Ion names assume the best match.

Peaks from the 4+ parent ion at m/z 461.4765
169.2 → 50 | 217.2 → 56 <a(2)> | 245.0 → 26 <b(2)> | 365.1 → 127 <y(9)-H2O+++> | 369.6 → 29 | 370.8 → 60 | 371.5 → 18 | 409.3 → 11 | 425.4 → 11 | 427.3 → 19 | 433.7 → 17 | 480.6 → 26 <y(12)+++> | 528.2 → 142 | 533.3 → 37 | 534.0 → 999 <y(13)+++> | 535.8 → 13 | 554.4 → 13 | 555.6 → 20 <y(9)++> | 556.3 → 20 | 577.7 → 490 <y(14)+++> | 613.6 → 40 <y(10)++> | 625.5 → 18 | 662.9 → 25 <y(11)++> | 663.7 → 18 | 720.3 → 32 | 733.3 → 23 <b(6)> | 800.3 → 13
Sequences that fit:
1) IMC(+57.02)NVDEKDIAEHLR - 99%
PTMs: carbamidomethylation on C3
Precursor error: +0.3 ppm
Cleavages seen: 6 of 14
Observed mass: 1841.877 Da

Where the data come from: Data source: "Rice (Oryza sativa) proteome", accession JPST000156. Species of origin: Oryza sativa. Recorded for this sample: material: undifferentiated cultured cells; extract: tryptic digest. The enzyme used for digestion was trypsin. The peptides were measured on LTQ Orbitrap. Fragment m/z values are accurate only to about 0.5.